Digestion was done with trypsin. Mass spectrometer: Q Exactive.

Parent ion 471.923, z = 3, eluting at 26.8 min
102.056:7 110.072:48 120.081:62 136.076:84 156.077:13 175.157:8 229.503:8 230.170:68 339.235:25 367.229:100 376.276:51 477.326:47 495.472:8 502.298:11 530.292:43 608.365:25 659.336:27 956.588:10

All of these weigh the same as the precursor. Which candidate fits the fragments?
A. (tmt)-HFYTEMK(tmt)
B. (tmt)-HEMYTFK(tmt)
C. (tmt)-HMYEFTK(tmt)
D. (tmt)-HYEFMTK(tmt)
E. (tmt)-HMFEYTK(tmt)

D, peptide (tmt)-HYEFMTK(tmt).

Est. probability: 99%
Ion assignments: imm E 102.056 | imm H 110.072 | imm F 120.081 | imm Y 136.076 | whole tag 230.170 | a1 339.235 | b1 367.229 | y1 376.276 | y2 477.326 | a2 502.298 | b2 530.292 | y3 608.365 | b3 659.336